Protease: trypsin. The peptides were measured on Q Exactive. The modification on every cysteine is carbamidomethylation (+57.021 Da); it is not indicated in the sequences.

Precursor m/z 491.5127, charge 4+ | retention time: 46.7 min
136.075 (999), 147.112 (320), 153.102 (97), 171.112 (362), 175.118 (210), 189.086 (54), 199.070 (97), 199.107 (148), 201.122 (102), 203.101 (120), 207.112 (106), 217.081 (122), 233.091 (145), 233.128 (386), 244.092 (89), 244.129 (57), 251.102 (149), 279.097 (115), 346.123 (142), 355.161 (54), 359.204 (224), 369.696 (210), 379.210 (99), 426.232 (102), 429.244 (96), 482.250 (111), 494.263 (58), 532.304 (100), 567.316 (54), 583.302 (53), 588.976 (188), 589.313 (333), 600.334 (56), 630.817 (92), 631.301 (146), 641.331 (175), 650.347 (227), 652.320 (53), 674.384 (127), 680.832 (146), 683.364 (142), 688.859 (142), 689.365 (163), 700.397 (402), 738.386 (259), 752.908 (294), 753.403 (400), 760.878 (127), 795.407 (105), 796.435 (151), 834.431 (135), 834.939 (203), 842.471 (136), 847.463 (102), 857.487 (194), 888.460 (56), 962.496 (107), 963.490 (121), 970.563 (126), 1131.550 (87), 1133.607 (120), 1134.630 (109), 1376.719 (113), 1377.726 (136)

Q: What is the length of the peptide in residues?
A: Length: 16 residues.

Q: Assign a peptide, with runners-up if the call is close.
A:
- TPPYKDQYITRPEQVK 0.99

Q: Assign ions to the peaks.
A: 136.075 immonium Y; 753.403 y12(2+)+i; 171.112 a2; 589.313 y14(3+)+i; 147.112 y1; 752.908 y12(2+); 834.939 y13(2+)+i; 857.487 y7; 588.976 y14(3+); 689.365 y11(2+)+i; 199.107 b2; 688.859 y11(2+); 1377.726 y11+i; 834.431 y13(2+); 970.563 y8; 1376.719 y11; 795.407 b13(2+); 429.244 y7(2+); 600.334 y5; 567.316 y9(2+); 355.161 internal PEQ; 583.302 y5-NH3

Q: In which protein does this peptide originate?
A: REL (MEDL_2397, A0A8S3PVQ6), residues 333 to 348.

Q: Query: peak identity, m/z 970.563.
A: The peak at m/z 970.563 comes from y8, that is, the last 8 residues (ITRPEQVK), charge 1+.